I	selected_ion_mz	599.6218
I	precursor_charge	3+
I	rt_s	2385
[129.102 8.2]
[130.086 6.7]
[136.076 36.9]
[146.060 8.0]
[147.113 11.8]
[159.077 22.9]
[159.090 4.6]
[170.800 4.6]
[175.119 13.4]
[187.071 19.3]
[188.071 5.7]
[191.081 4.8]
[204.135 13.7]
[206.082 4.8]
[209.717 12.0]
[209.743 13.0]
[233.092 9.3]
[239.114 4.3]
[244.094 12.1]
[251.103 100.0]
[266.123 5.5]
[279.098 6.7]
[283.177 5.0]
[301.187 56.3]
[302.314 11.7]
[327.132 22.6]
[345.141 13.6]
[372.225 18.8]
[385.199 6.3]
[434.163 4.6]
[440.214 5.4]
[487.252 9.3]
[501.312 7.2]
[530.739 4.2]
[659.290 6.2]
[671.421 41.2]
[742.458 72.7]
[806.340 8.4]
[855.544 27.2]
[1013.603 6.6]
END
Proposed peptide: DYFGAHTYELLDAPGK
Confidence in the match: 0.90
Mods: none
Formula: C83H117N19O26
Explained intensity: 43%
Backbone bonds with an ion: 6 of 15
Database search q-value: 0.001
Residues whose order the peaks leave open: D1-Y2, F3-L11
Peak identities: y1-H2O (129.10) | y1-NH3 (130.09) | imm. Y (136.08) | y1 (147.11) | y2 (204.14) | a2 (251.10) | internal-GAH (266.12) | b2 (279.10) | y3-H2O (283.18) | y3 (301.19) | y4 (372.23) | y5 (487.25)

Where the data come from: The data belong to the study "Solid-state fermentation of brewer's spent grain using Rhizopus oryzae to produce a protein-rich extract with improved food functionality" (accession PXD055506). Organisms in this study: Hordeum vulgare and Rhizopus arrhizus. Sample conditions: treatment: solid-state fermentation with Rhizopus oryzae; material: brewer's spent grain. Protease: trypsin. Note that the data were acquired on Q Exactive HF with HCD fragmentation.